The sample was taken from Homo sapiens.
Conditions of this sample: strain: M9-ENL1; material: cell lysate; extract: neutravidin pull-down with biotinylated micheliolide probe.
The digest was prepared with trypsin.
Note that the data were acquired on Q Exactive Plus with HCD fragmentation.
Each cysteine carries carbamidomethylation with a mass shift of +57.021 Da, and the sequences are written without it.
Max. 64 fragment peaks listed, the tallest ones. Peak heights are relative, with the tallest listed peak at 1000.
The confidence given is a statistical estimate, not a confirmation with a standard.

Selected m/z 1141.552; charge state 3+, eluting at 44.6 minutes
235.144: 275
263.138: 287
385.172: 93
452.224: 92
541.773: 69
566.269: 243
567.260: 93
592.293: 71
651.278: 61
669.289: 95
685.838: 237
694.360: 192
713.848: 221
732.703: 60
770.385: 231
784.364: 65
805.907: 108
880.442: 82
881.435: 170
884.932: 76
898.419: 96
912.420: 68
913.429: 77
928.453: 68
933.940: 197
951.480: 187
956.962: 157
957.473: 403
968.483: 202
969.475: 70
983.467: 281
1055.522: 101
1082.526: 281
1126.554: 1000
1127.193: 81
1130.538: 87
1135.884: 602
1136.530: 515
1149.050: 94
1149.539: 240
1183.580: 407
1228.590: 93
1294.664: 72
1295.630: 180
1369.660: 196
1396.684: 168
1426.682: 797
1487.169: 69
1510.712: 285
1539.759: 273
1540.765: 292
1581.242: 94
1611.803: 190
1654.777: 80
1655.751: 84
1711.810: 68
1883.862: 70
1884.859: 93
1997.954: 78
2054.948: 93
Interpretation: YVLTGRYDSAPATDGSGTALGWTVAW(+31.99)KNNYR (0.80); else other (0.20)
Precursor neutral mass: 3421.634 Da
Matched peaks:
235.144	a2
263.138	b2
385.172	PATD internal
452.224	y3
541.773	y8++
566.269	y4
592.293	y9++
694.360	y5
713.848	y11++
770.385	y12++
784.364	b15++
805.907	y13++
884.932	y15++
898.419	b18-NH3++
912.420	y6
913.429	y6 isotope
928.453	y16++
933.940	b19-NH3++
956.962	y17++
968.483	b8
983.467	y7
1055.522	b9
1082.526	y8
1126.554	b10
1135.884	p-NH3+++
1149.050	y21++
1183.580	y9
1294.664	b12
1369.660	y10
1426.682	y11
1510.712	b14
1539.759	y12
1540.765	y12 isotope
1654.777	b16
1711.810	b17
1883.862	b19
1884.859	b19 isotope